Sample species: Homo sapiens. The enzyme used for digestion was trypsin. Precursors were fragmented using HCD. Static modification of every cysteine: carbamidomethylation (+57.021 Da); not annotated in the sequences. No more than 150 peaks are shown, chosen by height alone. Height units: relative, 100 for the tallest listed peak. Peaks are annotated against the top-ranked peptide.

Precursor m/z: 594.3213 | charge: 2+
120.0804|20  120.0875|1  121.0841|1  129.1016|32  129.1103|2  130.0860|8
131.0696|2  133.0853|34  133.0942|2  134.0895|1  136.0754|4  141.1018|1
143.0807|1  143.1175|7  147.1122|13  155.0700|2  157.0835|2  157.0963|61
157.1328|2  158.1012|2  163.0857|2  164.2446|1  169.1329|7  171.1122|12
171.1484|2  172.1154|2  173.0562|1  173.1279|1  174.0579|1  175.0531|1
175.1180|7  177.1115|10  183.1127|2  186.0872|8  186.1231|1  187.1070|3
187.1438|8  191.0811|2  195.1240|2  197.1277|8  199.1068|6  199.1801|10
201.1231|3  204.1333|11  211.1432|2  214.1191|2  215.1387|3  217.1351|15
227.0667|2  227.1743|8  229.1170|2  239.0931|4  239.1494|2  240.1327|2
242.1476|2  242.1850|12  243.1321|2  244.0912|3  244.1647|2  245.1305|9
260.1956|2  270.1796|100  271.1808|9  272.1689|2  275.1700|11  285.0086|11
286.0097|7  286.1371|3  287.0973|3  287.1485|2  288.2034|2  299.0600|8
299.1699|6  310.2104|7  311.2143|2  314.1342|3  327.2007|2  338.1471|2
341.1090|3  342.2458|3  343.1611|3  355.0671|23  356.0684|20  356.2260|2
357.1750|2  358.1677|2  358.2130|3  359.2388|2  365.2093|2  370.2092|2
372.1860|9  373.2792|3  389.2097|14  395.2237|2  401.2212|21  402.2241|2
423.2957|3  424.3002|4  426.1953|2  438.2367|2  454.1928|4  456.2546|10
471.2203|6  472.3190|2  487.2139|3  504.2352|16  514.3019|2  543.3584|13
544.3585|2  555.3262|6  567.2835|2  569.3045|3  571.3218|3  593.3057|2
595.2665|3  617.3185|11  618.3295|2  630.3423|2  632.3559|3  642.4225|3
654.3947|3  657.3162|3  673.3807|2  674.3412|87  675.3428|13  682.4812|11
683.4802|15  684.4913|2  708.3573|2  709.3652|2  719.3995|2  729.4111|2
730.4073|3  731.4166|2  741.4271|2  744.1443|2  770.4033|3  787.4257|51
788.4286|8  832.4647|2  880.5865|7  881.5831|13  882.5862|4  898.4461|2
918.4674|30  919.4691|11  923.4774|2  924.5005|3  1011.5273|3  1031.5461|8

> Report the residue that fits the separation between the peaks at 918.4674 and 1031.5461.
The peaks are 113.0787 apart, matching leucine or isoleucine (L/I) with residue mass 113.0841.

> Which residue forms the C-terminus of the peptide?
Lysine [K].

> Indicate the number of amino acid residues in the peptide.
It has 11 residues.

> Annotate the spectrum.
y1 +K 147.1122
y2 +G 204.1333
y3 +A 275.1700
y4 +N 389.2097
y5 +D 504.2352
y6 +L 617.3185
y7 +G 674.3412
y8 +L 787.4257
y9 +M 918.4674
y10 +L 1031.5461
b1 +[Carbamyl]-L 157.0963
b2 +L 270.1796
b3 +M 401.2212
b4 +L 514.3019
b5 +G 571.3218
y1-NH3 130.0860
y2-H2O 186.1231
y2-NH3 187.1070
y4-NH3 372.1860
y5-NH3 487.2139
y7-NH3 657.3162
y8-NH3 770.4033
a1 129.1016
a2 242.1850
int. LG-CO 143.1175
int. LG 171.1122
int. NA 186.0872
int. LD-CO 201.1231
int. LM-CO 217.1351
int. LD 229.1170
int. LM 245.1305
int. GLD 286.1371
int. LDN 343.1611
int. LML 358.2130
b1+i 158.1012
int. LG+i 172.1154
b2+i 271.1808
b3+i 402.2241
y7+i 675.3428
y8+i 788.4286
y9+i 919.4691

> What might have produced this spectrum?
[Carbamyl]-LLMLGLDNAGK
Conf.: secure
Other contenders: n/a

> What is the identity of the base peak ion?
What appears at m/z 270.1796 is b2, namely the first 2 residues (LL), charge 1+.

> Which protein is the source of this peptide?
ADP-ribosylation factor-like protein 2 (ARL2, P36404), residues 19 to 29.

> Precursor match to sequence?
The computed m/z is 594.3263; the error is therefore -8.4 ppm.

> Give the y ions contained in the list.
y1, y2, y3, y4, y5, y6, y7, y8, y9 and y10.